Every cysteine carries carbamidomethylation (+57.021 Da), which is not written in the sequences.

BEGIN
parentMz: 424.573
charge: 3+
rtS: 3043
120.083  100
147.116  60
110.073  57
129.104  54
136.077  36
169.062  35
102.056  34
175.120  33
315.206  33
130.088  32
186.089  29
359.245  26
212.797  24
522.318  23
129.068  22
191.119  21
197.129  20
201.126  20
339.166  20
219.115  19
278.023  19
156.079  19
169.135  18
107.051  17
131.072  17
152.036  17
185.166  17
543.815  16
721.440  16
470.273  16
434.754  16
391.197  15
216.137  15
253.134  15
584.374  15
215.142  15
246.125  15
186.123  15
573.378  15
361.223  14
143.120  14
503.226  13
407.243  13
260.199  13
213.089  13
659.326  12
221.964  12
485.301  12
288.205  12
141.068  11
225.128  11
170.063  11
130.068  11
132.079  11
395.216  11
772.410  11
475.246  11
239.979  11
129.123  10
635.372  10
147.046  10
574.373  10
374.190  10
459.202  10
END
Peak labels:
  120.083 imm(F)
  147.116 y1
  110.073 imm(H)
  129.104 y1-18
  169.062 b2-17
  315.206 y3
  130.088 y1-17
  186.089 b2
  201.126 y2-17
  543.815 y10^2
  721.440 y7
  470.273 y9^2
  434.754 y8^2
  584.374 y6
  361.223 y7^2
  407.243 internal HVGL
  485.301 y5
  170.063 b2-17+i
Proposed sequence: GQFAFHVGLPAK
Estimated confidence: near certain, 99%
Competing matches: -
Mods: none
Theoretical neutral mass: 1270.6822 Da
Matched intensity: 42%
Cleavages seen: 8 of 11
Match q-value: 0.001
Measured neutral mass: 1270.697 Da
Specificity: one end was not made by the enzyme

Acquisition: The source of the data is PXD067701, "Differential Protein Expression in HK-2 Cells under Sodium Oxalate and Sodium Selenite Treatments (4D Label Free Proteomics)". Sample: Homo sapiens. Conditions of this sample: strain: HK-2; material: cells; treatment: sodium oxalate. Proteolytic enzyme: trypsin. The spectra come from Q Exactive, and fragmentation was by HCD.